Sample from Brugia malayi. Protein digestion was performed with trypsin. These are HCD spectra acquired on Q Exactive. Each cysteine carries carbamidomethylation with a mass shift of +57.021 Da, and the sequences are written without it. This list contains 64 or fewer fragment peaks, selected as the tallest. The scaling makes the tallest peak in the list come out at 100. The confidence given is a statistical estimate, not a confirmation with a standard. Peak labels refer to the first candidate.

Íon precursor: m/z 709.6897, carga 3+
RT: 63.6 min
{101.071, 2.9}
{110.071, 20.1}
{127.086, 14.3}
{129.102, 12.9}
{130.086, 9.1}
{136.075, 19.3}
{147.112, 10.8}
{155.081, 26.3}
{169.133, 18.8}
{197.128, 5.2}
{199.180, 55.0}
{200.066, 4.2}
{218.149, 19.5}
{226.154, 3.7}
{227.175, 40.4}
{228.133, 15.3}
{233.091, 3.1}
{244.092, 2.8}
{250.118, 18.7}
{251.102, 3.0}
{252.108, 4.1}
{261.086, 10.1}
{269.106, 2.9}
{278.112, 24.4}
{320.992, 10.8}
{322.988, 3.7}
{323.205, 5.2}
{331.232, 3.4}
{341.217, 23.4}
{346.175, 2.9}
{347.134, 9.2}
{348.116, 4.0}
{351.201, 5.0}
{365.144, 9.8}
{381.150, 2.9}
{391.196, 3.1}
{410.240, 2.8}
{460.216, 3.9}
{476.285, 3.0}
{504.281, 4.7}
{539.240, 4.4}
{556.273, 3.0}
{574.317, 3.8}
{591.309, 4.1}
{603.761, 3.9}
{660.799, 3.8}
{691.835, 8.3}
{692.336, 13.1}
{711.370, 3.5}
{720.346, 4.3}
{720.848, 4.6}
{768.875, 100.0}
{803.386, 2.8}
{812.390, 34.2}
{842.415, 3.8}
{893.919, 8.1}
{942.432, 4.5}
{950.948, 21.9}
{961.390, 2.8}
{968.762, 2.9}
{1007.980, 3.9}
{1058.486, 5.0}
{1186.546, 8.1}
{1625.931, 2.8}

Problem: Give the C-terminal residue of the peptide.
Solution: The residue is lysine (K).

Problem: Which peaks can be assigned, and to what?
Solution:
m/z 768.875: y14(2+)
m/z 199.180: a2
m/z 227.175: b2
m/z 812.390: y15(2+)
m/z 155.081: internal-PG
m/z 278.112: internal-NY
m/z 341.217: b3
m/z 950.948: y17(2+)
m/z 110.071: imm H
m/z 218.149: y2
m/z 136.075: imm Y
m/z 169.133: internal-PV-CO
m/z 250.118: internal-NY-CO
m/z 228.133: internal-LN
m/z 127.086: internal-PG-CO
m/z 692.336: y12(2+) isotope
m/z 129.102: y1-H2O
m/z 147.112: y1
m/z 365.144: internal-NYS
m/z 347.134: internal-NYS-H2O
m/z 130.086: y1-NH3
m/z 691.835: y12(2+)
m/z 893.919: y16(2+)
m/z 1186.546: y10
m/z 197.128: internal-PV
m/z 323.205: b3-H2O
m/z 1058.486: y9
m/z 351.201: internal-PGPV
m/z 504.281: b4
m/z 720.848: y13(2+) isotope
m/z 942.432: y17-NH3(2+)
m/z 720.346: y13(2+)
m/z 252.108: internal-HN
m/z 591.309: b5
m/z 574.317: y5
m/z 842.415: y7
m/z 711.370: y6
m/z 331.232: y3
m/z 233.091: internal-YS-H2O
m/z 391.196: internal-LNY
m/z 476.285: a4
m/z 251.102: internal-YS
m/z 101.071: imm Q
m/z 269.106: internal-MH
m/z 381.150: internal-HNE
m/z 244.092: internal-NE
m/z 803.386: y15-H2O(2+)

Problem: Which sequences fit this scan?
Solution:
- ILNYSPGPVQTDMHNEIAK (99%)

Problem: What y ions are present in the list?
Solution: y1, y2, y3, y5, y6, y7, y9, y10, y12, y13, y14, y15, y16 and y17.

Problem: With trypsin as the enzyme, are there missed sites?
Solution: It has none.